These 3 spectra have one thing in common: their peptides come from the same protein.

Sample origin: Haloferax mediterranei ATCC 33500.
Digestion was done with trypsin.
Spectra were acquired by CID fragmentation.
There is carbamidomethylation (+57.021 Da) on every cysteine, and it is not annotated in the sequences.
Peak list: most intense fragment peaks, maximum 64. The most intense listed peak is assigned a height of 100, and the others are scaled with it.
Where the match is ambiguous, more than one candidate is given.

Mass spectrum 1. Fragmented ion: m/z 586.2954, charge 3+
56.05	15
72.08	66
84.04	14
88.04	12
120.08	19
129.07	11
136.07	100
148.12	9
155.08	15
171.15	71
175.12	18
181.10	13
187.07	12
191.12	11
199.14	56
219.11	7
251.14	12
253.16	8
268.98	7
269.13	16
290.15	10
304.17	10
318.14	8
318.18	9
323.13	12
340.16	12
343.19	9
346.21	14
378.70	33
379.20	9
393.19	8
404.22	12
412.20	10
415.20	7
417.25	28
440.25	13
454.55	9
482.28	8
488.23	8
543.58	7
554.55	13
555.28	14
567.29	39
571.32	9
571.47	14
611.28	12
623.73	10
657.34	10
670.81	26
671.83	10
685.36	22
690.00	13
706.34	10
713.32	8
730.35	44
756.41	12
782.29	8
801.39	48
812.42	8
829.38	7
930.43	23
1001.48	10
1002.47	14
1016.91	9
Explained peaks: 72.08 Imm-V, 120.08 Imm-F, 136.07 Imm-Y, 155.08 int(PG), 171.15 a2, 175.12 y1, 199.14 b2, 269.13 int(PGN), 340.16 int(APGN), 346.21 b3, 404.22 y3, 417.25 b4, 567.29 y4, 571.32 b6, 670.81 y12^2+, 685.36 b7, 706.34 y13^2+, 713.32 y5-NH3, 730.35 y5, 756.41 b8, 801.39 y6, 930.43 y7, 1001.48 y8
Best hit: VVFAPGNAAEAYYQTR 99%

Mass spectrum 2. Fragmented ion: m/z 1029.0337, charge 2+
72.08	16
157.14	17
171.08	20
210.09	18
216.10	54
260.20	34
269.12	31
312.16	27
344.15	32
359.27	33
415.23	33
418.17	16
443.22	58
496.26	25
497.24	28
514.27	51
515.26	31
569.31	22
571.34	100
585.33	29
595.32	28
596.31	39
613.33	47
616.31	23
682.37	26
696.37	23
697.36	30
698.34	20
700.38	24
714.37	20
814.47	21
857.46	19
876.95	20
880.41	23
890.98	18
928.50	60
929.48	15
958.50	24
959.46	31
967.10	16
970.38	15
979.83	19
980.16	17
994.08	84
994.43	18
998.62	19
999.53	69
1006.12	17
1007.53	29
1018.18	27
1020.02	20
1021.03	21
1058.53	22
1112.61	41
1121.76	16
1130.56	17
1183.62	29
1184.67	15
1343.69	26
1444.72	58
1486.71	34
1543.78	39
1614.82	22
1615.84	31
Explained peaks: 72.08 Imm-V, 216.10 b2, 260.20 y2, 269.12 b3-H2O, 312.16 int(PDV), 344.15 b4, 359.27 y3, 415.23 a5, 443.22 b5, 497.24 b6-NH3, 514.27 b6, 571.34 y5, 585.33 a7, 595.32 b7-H2O, 596.31 b7-NH3, 613.33 b7, 682.37 y6-H2O, 696.37 b8-H2O, 697.36 b8-NH3, 700.38 y6, 714.37 b8, 857.46 y16^2+, 876.95 y17-H2O^2+, 928.50 y8, 999.53 y9, 1020.02 precursor-H2O^2+, 1058.53 b11, 1112.61 y10, 1343.69 y12, 1444.72 y13, 1486.71 b15, 1543.78 y14, 1614.82 y15
Best hit: NTAGVAVTCAIADIEPDVIK 99%

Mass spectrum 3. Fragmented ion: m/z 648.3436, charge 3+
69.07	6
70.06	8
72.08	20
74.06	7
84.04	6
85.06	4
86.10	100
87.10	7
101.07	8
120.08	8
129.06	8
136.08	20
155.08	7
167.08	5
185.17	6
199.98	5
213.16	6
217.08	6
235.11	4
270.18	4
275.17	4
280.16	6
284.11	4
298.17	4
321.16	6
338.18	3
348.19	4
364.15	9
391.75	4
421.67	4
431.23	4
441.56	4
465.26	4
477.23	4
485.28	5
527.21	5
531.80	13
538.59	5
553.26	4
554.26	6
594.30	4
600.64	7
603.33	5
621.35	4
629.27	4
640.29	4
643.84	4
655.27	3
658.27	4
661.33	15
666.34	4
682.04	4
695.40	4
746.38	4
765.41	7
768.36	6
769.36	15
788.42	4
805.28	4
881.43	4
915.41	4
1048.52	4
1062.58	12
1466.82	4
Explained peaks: 70.06 Imm-P, 72.08 Imm-V, 74.06 y1^2+, 86.10 Imm-L/I, 87.10 Imm-L/I iso1, 101.07 Imm-Q, 136.08 Imm-Y, 235.11 int(AY), 275.17 y2, 298.17 int(IPS), 348.19 b3, 364.15 int(AYE), 431.23 y7-NH3^2+, 477.23 b4, 527.21 int(AYEY), 531.80 y9^2+, 553.26 y4, 640.29 b5, 643.84 y11-NH3^2+, 666.34 y5, 765.41 y6, 768.36 b6, 881.43 b7, 1062.58 y9
Best hit: LAYEYQIPSIVLYDQK 99%

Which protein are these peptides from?
2-oxoglutarate synthase subunit KorA (porA, I3R4C1).

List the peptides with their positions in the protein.
NTAGVAVTCAIADIEPDVIK (155-174), VVFAPGNAAEAYYQTR (355-370), LAYEYQIPSIVLYDQK (375-390).

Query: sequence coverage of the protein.
The peptides include 52 of the 631 residues of the protein (8%).